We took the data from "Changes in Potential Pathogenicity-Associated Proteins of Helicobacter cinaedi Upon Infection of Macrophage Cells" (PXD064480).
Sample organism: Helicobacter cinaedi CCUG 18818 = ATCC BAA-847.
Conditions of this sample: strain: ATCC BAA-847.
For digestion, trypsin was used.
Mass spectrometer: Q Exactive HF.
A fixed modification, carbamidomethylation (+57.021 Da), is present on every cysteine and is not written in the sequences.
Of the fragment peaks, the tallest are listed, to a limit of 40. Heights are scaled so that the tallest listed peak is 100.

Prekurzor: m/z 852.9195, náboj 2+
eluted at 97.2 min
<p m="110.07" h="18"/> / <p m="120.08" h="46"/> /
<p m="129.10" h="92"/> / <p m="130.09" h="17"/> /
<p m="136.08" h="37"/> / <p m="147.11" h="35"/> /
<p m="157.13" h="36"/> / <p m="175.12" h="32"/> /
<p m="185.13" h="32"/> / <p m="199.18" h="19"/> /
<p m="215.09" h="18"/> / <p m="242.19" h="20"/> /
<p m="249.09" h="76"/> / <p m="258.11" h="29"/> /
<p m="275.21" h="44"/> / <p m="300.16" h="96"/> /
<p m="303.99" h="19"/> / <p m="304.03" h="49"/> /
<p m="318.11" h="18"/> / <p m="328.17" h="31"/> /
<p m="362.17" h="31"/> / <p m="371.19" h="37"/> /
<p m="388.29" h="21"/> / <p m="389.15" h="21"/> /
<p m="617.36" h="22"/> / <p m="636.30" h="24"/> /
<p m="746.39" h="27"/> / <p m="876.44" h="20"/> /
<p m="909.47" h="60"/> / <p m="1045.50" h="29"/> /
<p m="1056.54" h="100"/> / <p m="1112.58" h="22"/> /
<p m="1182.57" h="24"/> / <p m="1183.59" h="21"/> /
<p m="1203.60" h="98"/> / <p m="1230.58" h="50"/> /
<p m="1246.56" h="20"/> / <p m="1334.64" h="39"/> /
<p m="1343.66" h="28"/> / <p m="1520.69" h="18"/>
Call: LADAMFFYENDLKK, probability 0.99
Calculated mass: 1703.8229 Da; Error: +0.9 ppm; Bond coverage: 11 of 13; Protein: Glycine--tRNA ligase beta subunit (glyS, A0AAI8MLD1); Position in protein: 331-344; Measured neutral mass: 1703.824 Da
Marked peaks: 120.08 -> Imm-F, 129.10 -> y1-18, 130.09 -> y1-17, 136.08 -> Imm-Y, 147.11 -> y1, 157.13 -> a2, 185.13 -> b2, 242.19 -> internal-LK, 258.11 -> internal-ADA, 275.21 -> y2, 300.16 -> b3, 318.11 -> internal-DAM, 371.19 -> b4, 388.29 -> y3, 389.15 -> internal-ADAM, 617.36 -> y5, 746.39 -> y6, 909.47 -> y7, 1056.54 -> y8, 1203.60 -> y9, 1334.64 -> y10, 1520.69 -> y12